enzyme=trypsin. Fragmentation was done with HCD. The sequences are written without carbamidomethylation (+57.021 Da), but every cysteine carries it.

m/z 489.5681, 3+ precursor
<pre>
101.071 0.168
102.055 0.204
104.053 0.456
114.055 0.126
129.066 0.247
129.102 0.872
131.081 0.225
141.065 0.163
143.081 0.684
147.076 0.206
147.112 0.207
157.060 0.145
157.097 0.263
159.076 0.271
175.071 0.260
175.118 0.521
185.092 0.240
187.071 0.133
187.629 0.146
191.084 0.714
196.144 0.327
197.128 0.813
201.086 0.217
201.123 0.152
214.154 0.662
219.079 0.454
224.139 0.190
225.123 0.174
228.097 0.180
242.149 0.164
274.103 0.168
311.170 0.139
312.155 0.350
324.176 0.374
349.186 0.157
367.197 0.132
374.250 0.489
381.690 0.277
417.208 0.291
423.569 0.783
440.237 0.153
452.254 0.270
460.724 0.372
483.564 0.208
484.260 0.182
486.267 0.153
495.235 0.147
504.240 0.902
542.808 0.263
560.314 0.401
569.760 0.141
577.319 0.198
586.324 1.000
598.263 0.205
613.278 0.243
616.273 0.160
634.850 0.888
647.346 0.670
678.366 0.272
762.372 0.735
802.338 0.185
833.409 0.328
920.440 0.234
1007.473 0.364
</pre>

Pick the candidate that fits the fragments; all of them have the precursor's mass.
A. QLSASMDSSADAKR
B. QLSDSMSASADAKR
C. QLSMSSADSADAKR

QLSMSSADSADAKR, listed as C. Looking at matched b and y ions, we get 9 for A, 9 for B and 17 for C.

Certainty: 99%
Labelled peaks:
* 175.118 = y1 +R
* 374.250 = y3 +AK
* 187.629 = y3++
* 560.314 = y5 +AD
* 647.346 = y6 +S
* 324.176 = y6++
* 762.372 = y7 +D
* 381.690 = y7++
* 833.409 = y8 +A
* 417.208 = y8++
* 920.440 = y9 +S
* 460.724 = y9++
* 1007.473 = y10 +S
* 504.240 = y10++
* 569.760 = y11++ +M
* 613.278 = y12++ +S
* 242.149 = b2 +QL
* 495.235 = y10-H2O++
* 224.139 = b2-H2O
* 225.123 = b2-NH3
* 311.170 = b3-H2O
* 312.155 = b3-NH3
* 616.273 = b6-H2O
* 802.338 = b8-H2O
* 101.071 = a1
* 214.154 = a2
* 483.564 = precursor-H2O+++
* 131.081 = internal-SA-CO
* 141.065 = internal-SA-H2O
* 147.076 = internal-SS-CO
* 157.060 = internal-SS-H2O
* 159.076 = internal-SA
* 175.071 = internal-SS
* 187.071 = internal-AD
* 191.084 = internal-SM-CO
* 201.123 = internal-LS
* 219.079 = internal-SM
* 274.103 = internal-SAD
* 104.053 = imm. M